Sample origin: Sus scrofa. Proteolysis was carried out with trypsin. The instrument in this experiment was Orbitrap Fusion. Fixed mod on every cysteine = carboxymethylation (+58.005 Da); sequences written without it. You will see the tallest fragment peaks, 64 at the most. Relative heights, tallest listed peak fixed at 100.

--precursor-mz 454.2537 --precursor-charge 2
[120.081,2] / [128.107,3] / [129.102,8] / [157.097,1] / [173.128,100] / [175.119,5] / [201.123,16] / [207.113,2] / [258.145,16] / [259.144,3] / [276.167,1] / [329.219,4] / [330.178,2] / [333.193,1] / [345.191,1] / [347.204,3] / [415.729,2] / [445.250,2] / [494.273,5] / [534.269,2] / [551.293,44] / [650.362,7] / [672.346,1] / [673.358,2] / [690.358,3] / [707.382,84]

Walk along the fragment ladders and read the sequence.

The 2+ precursor ion, m/z 454.2537, has neutral mass 906.493 Da.

y ladder, read from the C-terminal end, beginning with water plus a proton (19.018):
y1 175.119: +156.101 = R
y2 276.167: +101.048 = T
y3 347.204: +71.037 = A
y4 494.273: +147.069 = F
y5 551.293: +57.020 = G
y6 650.362: +99.069 = V
y7 707.382: +57.020 = G
Interval from the last y ion to the full peptide (MH+): 200.12 = a gap (could be L/I + S, or T + V, in either order)

b ladder (N-terminus first), start = proton (1.007):
b2 201.123: +200.116 = a gap (could be L/I + S, or T + V, in either order)
b3 258.145: +57.022 = G

From these steps alone: [gap 200.116]GVGFATR.

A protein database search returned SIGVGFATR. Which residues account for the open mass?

Gap 200.116 -> SI (200.116)
Calculated mass 906.492 Da; observed 906.493 Da.

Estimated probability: 0.99
Fragment matches:
| m/z | ion |
|---|---|
| 120.081 | imm F |
| 129.102 | internal GV-CO |
| 157.097 | internal GV |
| 173.128 | a2+ |
| 175.119 | y1+ |
| 201.123 | b2+ |
| 258.145 | b3+ |
| 276.167 | y2+ |
| 330.178 | y3-NH3+ |
| 345.191 | y7-H2O++ |
| 347.204 | y3+ |
| 445.250 | prec-H2O++ |
| 494.273 | y4+ |
| 534.269 | y5-NH3+ |
| 551.293 | y5+ |
| 650.362 | y6+ |
| 690.358 | y7-NH3+ |
| 707.382 | y7+ |